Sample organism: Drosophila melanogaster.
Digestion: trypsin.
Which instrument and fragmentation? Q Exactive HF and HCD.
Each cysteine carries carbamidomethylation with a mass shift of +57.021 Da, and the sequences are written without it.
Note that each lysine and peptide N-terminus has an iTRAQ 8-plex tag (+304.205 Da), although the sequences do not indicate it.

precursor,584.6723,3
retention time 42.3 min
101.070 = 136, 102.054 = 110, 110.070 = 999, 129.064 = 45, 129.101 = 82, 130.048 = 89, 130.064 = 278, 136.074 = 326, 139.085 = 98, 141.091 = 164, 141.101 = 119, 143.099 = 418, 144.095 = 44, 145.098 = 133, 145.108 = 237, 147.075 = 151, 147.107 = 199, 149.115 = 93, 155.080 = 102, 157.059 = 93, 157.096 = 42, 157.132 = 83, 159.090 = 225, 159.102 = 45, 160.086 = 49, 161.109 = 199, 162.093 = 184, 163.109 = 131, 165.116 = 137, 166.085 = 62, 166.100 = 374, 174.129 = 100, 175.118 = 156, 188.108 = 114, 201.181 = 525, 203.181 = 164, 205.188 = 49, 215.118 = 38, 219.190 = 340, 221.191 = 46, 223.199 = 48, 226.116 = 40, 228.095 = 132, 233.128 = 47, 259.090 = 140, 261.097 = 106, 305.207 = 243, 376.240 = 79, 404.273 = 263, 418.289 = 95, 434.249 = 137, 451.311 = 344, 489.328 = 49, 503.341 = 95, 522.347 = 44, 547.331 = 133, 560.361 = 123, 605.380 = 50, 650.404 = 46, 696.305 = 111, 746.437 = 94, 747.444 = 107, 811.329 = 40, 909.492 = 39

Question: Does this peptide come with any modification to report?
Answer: No reportable modification.

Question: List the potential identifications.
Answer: VVGWYHTGPK
Confidence: 98%
Alternative assignments: none close

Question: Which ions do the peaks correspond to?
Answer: y1 = 451.31, y3 = 605.38, b1 = 404.27, b2 = 503.34, b3 = 560.36, b4 = 746.44, b5 = 909.49, H immonium = 110.07, Y immonium = 136.07, W immonium = 159.09, whole tag = 305.21